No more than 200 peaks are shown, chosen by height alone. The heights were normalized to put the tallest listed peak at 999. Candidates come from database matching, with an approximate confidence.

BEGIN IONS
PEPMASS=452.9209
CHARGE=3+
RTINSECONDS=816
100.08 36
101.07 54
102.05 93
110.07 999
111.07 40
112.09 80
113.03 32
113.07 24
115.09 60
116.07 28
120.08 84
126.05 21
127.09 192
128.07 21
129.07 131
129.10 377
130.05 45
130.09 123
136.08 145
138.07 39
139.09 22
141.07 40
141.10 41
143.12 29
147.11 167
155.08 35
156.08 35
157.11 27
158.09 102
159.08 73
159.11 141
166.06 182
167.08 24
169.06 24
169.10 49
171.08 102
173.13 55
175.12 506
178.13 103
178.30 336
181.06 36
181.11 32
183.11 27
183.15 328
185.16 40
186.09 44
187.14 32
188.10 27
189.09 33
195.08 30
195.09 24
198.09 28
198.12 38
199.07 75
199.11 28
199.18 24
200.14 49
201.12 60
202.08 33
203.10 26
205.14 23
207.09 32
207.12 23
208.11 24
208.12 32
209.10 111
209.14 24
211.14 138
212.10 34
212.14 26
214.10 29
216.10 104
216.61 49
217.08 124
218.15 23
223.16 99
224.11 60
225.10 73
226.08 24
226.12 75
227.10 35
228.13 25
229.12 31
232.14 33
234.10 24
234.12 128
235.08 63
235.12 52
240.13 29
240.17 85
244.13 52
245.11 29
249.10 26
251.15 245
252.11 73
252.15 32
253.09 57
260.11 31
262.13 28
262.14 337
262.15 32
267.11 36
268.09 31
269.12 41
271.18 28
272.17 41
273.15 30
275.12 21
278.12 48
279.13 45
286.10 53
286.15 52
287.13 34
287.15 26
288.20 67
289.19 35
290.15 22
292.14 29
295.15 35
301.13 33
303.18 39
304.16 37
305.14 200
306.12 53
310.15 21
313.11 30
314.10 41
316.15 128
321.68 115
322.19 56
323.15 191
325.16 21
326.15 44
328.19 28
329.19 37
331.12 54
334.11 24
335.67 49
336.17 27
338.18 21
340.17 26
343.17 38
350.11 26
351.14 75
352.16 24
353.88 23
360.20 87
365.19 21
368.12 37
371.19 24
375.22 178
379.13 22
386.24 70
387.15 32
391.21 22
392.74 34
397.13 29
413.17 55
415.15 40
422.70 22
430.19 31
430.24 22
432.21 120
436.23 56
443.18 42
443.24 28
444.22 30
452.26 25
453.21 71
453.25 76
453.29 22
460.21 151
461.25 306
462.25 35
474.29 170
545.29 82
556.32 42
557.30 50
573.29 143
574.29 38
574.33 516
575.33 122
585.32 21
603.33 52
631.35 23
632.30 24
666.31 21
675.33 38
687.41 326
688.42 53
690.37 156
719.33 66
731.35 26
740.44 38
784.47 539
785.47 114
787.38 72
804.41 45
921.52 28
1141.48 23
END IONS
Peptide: LHANHPLLTGQR (secure, 99%)
Formula: C59H97N21O16 | Theoretical neutral mass: 1355.7422 Da | Error: -1.0 ppm | Share of listed intensity explained: 37% | Bonds covered: 10 of 11 | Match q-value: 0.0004 | Protein match: H(+)-transporting two-sector ATPase (O3P69_014476, A0AAW0TBR7) | Position in protein: 209-220 | Protein's organism: Scylla paramamosain | Measured neutral mass: 1355.741 Da
Identified fragments:
ion	m/z
y1+	175.12
y2+	303.18
y3+	360.20
y4+	461.25
y5+	574.33
y6+	687.41
y7+	784.47
y7++	392.74
y8+	921.52
b2+	251.15
b3+	322.19
b4+	436.23
b5+	573.29
b5++	287.15
b6++	335.67
y1-H2O+	157.11
y1-NH3+	158.09
y2-NH3+	286.15
y3-NH3+	343.17
y4-H2O+	443.24
y4-NH3+	444.22
y5-H2O+	556.32
y5-NH3+	557.30
y10-NH3++	545.29
a2+	223.16
internal-TGQ-H2O	269.12
internal-TGQ	287.13
internal-HAN	323.15
internal-HANH	460.21
internal-NHPL	462.25
immonium Q	101.07
immonium H	110.07
immonium R-NH3	112.09
immonium H isotope	111.07
b2+ isotope	252.15
b5+ isotope	574.29
y5+ isotope	575.33
y6+ isotope	688.42
y7+ isotope	785.47

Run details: The analysed material came from Scylla paramamosain. Cleaved with trypsin. The peptide ions were fragmented by HCD; the mass spectrometer was Orbitrap Fusion Lumos.